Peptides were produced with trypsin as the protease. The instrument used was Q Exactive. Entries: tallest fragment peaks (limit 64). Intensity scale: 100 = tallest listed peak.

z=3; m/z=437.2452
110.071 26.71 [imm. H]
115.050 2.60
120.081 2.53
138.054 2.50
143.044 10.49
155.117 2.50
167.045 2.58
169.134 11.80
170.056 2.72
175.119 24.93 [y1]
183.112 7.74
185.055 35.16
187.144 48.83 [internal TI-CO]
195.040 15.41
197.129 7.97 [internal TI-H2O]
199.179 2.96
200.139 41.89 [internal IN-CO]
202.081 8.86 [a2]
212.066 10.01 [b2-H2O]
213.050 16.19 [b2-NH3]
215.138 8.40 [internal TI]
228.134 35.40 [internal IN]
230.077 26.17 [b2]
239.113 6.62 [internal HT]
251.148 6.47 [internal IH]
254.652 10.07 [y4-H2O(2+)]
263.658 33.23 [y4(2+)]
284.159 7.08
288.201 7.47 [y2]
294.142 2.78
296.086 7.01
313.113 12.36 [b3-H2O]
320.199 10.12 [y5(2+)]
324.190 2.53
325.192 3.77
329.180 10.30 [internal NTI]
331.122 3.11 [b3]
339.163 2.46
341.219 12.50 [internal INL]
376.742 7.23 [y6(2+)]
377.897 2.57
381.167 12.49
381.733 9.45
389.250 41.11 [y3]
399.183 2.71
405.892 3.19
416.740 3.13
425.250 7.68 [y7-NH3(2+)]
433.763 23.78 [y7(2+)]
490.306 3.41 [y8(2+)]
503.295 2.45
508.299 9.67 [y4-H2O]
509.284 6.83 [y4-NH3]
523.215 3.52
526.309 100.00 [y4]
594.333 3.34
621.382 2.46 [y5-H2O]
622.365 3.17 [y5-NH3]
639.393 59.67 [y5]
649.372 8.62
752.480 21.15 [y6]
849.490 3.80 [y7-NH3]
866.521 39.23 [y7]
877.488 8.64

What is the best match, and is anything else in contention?
DNTINLIHTLR (prob. 99%)

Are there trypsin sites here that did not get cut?
It has none.

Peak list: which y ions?
y1, y2, y3, y4, y5, y6, y7 and y8.

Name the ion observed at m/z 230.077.
mz=230.077; ion=b2; description=the first 2 residues (DN), charge 1+